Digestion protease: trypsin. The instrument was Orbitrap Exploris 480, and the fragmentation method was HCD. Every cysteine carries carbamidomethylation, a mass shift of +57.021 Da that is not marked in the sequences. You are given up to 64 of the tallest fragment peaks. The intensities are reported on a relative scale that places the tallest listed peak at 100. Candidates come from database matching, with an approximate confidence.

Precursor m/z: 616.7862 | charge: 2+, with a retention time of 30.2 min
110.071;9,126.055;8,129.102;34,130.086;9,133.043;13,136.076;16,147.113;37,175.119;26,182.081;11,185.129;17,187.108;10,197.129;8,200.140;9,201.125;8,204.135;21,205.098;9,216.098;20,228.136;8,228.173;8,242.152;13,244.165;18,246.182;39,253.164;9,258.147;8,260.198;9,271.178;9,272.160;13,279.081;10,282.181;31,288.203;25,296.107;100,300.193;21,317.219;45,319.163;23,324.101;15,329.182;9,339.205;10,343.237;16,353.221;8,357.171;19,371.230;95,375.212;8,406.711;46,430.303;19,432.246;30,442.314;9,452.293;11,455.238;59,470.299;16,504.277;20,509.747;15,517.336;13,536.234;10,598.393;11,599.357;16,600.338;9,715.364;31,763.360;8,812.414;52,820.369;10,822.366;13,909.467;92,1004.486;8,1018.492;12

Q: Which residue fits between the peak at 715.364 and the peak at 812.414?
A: The residue matching the gap of 97.050 is proline (P), residue mass 97.053.

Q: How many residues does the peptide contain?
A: Peptide length = 11 residues.

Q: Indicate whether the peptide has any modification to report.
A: None.

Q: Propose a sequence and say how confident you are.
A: CYPPPEDGAVK
Confidence: 95%

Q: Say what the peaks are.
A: y1-H2O at 129.102 | y1-NH3 at 130.086 | a1 at 133.043 | Y immonium at 136.076 | y1 at 147.113 | internal-GAV at 228.136 | y2-H2O at 228.173 | y2 at 246.182 | a2 at 296.107 | y3-NH3 at 300.193 | y3 at 317.219 | b2 at 324.101 | y8++ at 406.711 | y9++ at 455.238 | internal-PPPED at 536.234 | y7 at 715.364 | y8 at 812.414 | y9 at 909.467

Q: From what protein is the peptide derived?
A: AP-2 complex subunit alpha (ap2a1, A0AB32TP30), residues 267 to 277.

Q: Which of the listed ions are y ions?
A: y1, y2, y3, y7, y8 and y9.